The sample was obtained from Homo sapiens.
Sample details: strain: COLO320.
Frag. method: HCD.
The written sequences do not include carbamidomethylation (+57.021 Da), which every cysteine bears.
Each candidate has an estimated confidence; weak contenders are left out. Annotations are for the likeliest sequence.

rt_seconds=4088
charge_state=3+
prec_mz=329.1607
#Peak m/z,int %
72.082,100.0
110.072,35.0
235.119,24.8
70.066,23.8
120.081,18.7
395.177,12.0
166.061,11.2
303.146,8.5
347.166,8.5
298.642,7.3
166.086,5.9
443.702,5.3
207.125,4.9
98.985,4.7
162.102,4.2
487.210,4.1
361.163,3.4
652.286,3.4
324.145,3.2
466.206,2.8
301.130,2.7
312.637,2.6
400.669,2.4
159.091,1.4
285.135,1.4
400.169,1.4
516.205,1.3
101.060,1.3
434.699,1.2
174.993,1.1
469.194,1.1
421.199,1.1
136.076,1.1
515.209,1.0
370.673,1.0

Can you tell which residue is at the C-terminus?
Phenylalanine, i.e. F.

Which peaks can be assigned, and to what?
166.086 -> y_1 +F, 303.146 -> y_2 +H, 466.206 -> y_3 +Y, 652.286 -> y_4 +W, 395.177 -> y_5^2 +H, 443.702 -> y_6^2 +P, 285.135 -> y_2-H2O, 207.125 -> PH-CO internal, 235.119 -> PH internal, 301.130 -> YH internal, 324.145 -> HW internal, 421.199 -> PHW internal, 487.210 -> HWY internal, 70.066 -> P immonium, 72.082 -> V immonium, 110.072 -> H immonium, 120.081 -> F immonium, 136.076 -> Y immonium, 159.091 -> W immonium

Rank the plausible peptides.
  VPHWYHF (99%)